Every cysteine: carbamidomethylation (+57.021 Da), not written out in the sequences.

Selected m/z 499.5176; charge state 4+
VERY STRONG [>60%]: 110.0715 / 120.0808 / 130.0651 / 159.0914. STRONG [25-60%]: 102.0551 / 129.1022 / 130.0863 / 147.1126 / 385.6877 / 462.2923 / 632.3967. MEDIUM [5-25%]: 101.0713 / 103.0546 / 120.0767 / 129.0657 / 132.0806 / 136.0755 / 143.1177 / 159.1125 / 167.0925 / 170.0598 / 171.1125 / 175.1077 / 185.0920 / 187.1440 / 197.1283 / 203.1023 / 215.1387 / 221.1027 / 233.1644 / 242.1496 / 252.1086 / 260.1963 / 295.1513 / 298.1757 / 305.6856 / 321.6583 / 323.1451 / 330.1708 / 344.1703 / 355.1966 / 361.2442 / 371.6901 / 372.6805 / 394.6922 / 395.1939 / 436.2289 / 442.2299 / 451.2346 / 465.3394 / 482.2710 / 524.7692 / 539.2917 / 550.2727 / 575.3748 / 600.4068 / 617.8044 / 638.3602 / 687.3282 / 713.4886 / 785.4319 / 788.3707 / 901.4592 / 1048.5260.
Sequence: AGGHINHTLFWEGLTTIK
Confidence in the match: 0.99
Formula: C92H139N25O25
Calculated mass: 1994.0374 Da
Mass error: +2.0 ppm
Explained intensity: 69%
Bond coverage: 15 of 17
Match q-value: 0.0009
Protein: Superoxide dismutase (Bm13778, A0A0K0IYY8)
Protein positions: 92-109
Species: Brugia malayi
Cleavage: one end was not made by the enzyme
Ion assignments:
101.0713 a2
102.0551 E immonium
110.0715 H immonium
120.0808 F immonium
129.0657 b2
129.1022 y1-H2O
130.0863 y1-NH3
143.1177 int(GL-CO)
147.1126 y1
159.0914 W immonium
171.1125 int(GL)
175.1077 int(TT-CO)
185.0920 int(TT-H2O)
187.1440 int(TL-CO)
197.1283 int(TL-H2O)
203.1023 int(TT)
215.1387 int(TL)
252.1086 int(NH)
260.1963 y2
295.1513 a4
323.1451 b4
344.1703 b7(2+)
361.2442 y3
385.6877 b8-H2O(2+)
394.6922 b8(2+)
436.2289 b5
442.2299 b9-H2O(2+)
451.2346 b9(2+)
462.2923 y4
524.7692 b10(2+)
550.2727 b6
575.3748 y5
617.8044 b11(2+)
632.3967 y6
687.3282 b7
788.3707 b8
901.4592 b9
1048.5260 b10

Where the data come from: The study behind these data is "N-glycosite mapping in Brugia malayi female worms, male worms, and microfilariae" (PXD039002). The origin of the sample is Brugia malayi. Sample details: material: microfilariae; time: microfilariae; treatment: PNGase F deglycosylation in 18O water; extract: total tryptic peptides (no enrichment). Digestion was done with trypsin. Instrument used: Q Exactive. Fragmentation used: HCD.